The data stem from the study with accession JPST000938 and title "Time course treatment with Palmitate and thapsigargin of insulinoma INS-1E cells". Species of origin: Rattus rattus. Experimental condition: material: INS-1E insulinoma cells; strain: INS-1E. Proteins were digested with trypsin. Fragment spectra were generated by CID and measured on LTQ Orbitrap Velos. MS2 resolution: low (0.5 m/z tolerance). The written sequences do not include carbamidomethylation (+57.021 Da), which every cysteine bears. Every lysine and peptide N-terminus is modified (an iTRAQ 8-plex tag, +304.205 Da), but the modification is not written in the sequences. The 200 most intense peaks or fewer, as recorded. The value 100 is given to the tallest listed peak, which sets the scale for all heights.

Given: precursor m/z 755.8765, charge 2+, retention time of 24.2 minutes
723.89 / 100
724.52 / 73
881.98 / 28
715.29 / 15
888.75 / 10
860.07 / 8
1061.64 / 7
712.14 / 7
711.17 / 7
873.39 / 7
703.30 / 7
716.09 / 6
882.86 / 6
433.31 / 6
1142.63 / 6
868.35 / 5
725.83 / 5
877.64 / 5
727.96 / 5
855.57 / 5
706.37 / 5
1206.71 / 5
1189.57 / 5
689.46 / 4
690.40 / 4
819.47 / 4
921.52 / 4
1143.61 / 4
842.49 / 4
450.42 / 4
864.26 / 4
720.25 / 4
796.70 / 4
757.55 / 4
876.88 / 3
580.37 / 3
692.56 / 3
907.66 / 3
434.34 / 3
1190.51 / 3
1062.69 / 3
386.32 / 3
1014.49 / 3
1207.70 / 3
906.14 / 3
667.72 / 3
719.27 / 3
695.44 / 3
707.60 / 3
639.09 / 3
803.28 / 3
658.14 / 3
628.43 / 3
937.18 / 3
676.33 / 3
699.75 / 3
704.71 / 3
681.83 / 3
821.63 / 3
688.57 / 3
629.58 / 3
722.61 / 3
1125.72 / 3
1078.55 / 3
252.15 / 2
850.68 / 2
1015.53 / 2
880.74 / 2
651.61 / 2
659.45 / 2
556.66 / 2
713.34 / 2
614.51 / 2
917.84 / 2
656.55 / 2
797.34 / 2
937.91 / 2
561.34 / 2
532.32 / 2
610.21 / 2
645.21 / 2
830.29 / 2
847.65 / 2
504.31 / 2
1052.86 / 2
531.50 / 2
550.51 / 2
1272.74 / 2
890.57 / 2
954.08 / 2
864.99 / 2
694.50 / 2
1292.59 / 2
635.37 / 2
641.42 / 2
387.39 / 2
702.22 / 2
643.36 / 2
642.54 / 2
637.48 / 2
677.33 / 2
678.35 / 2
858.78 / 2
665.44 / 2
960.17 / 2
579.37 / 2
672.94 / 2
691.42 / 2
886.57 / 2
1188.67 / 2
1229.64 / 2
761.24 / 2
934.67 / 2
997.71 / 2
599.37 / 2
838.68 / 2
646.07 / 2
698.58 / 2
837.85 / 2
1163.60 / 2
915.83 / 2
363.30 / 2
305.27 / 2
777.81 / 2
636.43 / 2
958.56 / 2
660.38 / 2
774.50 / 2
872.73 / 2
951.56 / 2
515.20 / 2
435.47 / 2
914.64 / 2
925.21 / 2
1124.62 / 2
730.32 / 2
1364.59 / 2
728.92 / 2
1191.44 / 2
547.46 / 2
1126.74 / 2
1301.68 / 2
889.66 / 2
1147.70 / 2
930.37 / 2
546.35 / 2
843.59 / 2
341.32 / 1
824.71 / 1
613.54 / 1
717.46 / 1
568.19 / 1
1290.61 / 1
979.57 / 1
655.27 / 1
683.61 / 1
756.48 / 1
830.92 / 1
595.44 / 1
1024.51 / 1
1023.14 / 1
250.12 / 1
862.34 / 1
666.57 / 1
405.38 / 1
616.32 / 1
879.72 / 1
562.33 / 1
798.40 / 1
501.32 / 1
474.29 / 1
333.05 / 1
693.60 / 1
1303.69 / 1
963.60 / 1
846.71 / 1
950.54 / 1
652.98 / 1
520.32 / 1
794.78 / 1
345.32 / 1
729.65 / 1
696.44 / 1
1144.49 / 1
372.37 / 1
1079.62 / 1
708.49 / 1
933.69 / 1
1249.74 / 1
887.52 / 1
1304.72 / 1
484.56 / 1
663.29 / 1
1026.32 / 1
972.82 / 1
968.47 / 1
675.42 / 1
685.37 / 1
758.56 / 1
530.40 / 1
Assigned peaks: 1078.55 -> y8; 819.47 -> b4; 1061.64 -> b6; 1189.57 -> b7; 1062.69 -> b6 M+1; 1079.62 -> y8 M+1; 1190.51 -> b7 M+1
Likeliest peptide: QQEELEQM[+15.9949]R, 0.90
Modified residues: oxidation on M8
Molecular formula: C54[13C]7H103N18[15N]O23S
Calculated monoisotopic mass: 1509.7400 Da
Mass error: -1.0 ppm
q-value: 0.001
Order taken from the database: Q2-E4, L5-E6, M8-R9